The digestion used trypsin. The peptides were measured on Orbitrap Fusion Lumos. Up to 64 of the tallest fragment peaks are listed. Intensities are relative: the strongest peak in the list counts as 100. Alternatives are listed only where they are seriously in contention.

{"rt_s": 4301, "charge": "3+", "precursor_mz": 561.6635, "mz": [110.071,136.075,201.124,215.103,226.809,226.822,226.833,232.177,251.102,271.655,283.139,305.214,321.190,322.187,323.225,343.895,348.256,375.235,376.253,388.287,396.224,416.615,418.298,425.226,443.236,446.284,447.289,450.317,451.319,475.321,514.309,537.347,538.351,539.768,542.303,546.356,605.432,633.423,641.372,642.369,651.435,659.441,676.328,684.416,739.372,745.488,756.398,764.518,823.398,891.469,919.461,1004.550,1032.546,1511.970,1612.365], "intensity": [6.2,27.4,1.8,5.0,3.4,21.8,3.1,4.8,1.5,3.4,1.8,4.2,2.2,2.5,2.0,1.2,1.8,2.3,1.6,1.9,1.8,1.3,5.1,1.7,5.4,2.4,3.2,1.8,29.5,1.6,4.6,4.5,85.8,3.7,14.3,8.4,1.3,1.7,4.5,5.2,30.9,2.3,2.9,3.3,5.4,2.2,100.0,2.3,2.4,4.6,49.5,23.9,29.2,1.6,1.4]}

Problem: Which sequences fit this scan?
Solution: RAQSVVDYLISK(tmtpro) (firm)

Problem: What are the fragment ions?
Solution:
imm Y	136.08
internal IS	201.12
internal VD	215.10
b5^2	271.66
intact tag	305.21
b6^2	321.19
b4-18	425.23
b4	443.24
y1	451.32
a5	514.31
y2	538.35
b5	542.30
y3-18	633.42
b6	641.37
y3	651.44
b7-17	739.37
b7	756.40
y4	764.52
a8	891.47
b8	919.46
a9	1004.55
b9	1032.55

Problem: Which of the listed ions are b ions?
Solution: b4, b5, b6, b7, b8 and b9.